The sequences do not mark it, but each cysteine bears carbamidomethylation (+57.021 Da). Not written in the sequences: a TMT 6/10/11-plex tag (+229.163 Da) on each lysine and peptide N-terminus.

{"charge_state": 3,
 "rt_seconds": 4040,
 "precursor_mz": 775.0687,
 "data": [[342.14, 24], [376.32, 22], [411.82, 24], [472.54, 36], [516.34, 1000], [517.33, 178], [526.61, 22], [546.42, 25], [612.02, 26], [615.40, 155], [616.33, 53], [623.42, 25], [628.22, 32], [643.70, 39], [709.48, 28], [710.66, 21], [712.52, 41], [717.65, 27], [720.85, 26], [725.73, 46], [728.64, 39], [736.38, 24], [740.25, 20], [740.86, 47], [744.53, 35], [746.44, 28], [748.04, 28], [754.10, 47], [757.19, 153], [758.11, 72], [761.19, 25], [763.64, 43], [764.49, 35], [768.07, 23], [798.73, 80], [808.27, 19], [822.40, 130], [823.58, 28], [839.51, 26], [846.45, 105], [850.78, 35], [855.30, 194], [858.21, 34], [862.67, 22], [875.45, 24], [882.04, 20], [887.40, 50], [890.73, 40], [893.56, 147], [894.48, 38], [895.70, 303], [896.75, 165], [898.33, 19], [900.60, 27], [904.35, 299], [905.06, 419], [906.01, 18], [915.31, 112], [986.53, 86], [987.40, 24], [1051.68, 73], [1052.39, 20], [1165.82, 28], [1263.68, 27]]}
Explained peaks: 516.34 [y4], 615.40 [y5 +V], 900.60 [y8 +N[Deamidated]GL], 546.42 [b4], 709.48 [b5 +Y], 822.40 [b6 +I], 893.56 [b7 +A], 1051.68 [b9 +GT], 612.02 [b11++ +NG], 712.52 [b13++ +NS], 855.30 [b16++ +N[Deamidated]GL], 904.35 [b17++ +V], 895.70 [b17-H2O++], 517.33 [y4 isotope], 616.33 [y5 isotope], 823.58 [b6 isotope], 894.48 [b7 isotope]
Peptide call: ATGSYIAGTNGNSN[Deamidated]GLVPMLR
Chance of being right: 0.80
Alternatives: ATGSYIAGTN[Deamidated]GNSNGLVPMLR (0.10); ATGSYIAGTNGN[Deamidated]SNGLVPMLR (0.05)
Same sequence; the site is what is uncertain.
Precursor neutral mass: 2322.184 Da

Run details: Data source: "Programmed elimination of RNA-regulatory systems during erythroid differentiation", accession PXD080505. The study covers Homo sapiens and Mus musculus. Recorded for this sample: material: sorted blood reticulocytes; method: TMT multiplexed, SPS-MS3 with FAIMS; fraction: BPRP fraction 07. Proteins were proteolysed with trypsin. Fragmentation: CID. Fragment tolerance: 0.5 m/z.